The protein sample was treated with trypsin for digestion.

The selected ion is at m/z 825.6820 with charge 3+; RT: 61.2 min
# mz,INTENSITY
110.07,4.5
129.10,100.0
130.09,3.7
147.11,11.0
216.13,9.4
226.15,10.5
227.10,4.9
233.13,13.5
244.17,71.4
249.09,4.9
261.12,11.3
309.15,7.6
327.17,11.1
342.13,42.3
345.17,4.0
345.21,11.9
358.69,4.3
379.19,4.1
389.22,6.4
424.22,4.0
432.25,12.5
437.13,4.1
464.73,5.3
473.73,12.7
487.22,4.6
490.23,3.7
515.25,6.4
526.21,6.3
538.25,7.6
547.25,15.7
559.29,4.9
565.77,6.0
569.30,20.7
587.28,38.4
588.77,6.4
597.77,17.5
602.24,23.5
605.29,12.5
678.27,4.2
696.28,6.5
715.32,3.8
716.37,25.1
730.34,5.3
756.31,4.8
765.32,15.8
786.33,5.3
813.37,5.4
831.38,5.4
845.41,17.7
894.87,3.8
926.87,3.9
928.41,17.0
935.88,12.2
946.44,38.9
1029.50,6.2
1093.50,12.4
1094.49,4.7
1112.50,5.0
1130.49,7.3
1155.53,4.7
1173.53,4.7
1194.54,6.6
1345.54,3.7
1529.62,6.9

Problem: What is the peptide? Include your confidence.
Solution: ESKPYPEDPSC(+47.98)TM(+15.99)TEFHSTPK
Confidence: 90%

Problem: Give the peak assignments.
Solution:
* 110.07 = immonium H
* 129.10 = y1-H2O
* 130.09 = y1-NH3
* 147.11 = y1
* 216.13 = int. SK
* 226.15 = y2-H2O
* 227.10 = int. PE
* 233.13 = int. PY-CO
* 244.17 = y2
* 249.09 = int. TM(+15.99)
* 261.12 = int. PY
* 327.17 = b3-H2O
* 342.13 = int. PED
* 345.17 = b3
* 345.21 = y3
* 358.69 = y6++
* 389.22 = int. KPY
* 424.22 = b4-H2O
* 432.25 = y4
* 437.13 = int. PSC(+47.98)T
* 464.73 = y8-H2O++
* 473.73 = y8++
* 515.25 = y9-CH4SO++
* 526.21 = int. PEDPS
* 538.25 = y9-H2O++
* 547.25 = y9++
* 565.77 = y10-CH4SO++
* 569.30 = y5
* 587.28 = b5-H2O
* 588.77 = y10-H2O++
* 597.77 = y10++
* 602.24 = int. PYPED
* 605.29 = b5
* 716.37 = y6
* 756.31 = y13-H2O++
* 765.32 = y13++
* 813.37 = b7-H2O
* 831.38 = b7
* 845.41 = y7
* 926.87 = y16-H2O++
* 928.41 = b8-H2O
* 935.88 = y16++
* 1029.50 = y9-CH4SO
* 1093.50 = y9
* 1112.50 = b10-H2O
* 1130.49 = b10
* 1194.54 = y10
* 1345.54 = y11
* 1529.62 = y13

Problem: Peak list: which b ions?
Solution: b3, b5, b7 and b10.

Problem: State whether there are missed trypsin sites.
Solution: Missed sites: 0.